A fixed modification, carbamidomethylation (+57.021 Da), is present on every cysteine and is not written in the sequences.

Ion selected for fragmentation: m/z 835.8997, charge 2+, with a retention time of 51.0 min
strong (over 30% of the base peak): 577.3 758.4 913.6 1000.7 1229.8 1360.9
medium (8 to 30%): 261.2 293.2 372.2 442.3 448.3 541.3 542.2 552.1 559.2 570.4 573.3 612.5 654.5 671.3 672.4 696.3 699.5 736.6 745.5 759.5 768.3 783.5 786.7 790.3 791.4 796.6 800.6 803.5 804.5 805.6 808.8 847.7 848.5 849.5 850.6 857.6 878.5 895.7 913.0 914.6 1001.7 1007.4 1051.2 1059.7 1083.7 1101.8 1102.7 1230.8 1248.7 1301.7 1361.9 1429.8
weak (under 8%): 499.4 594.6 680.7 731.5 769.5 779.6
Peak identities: 442.3 = y3, 570.4 = y4, 671.3 = y5, 758.4 = y6, 857.6 = y7, 1059.7 = y9, 1301.7 = y11, 1429.8 = y12, 779.6 = y13^2, 612.5 = b5, 699.5 = b6, 913.6 = b8, 1000.7 = b9, 1101.8 = b10, 1229.8 = b11, 1360.9 = b12, 745.5 = b13^2, 594.6 = b5-H2O, 796.6 = b7-H2O, 895.7 = b8-H2O, 1083.7 = b10-H2O, 759.5 = y6 isotope, 914.6 = b8 isotope, 1001.7 = b9 isotope, 1102.7 = b10 isotope, 1230.8 = b11 isotope, 1361.9 = b12 isotope
Putative peptide: IQKLESDVSTQMEY
Match confidence: confident
PTMs: none
Monoisotopic mass: 1669.7869 Da
Precursor error: -1.2 ppm
Matched intensity: 53%
Bond coverage: 12 of 13
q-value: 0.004
Observed mass: 1669.785 Da
Specificity: one end was not made by the enzyme

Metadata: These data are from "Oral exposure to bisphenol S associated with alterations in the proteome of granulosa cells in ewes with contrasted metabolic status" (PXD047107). Sample source (organism): Ovis aries. Sample conditions: strain: Ile-de-France; material: granulosa cells from preovulatory follicles; fraction: gel band 2. Enzyme: trypsin. MS/MS acquired on LTQ Orbitrap Velos. MS2 resolution: low (0.5 m/z tolerance).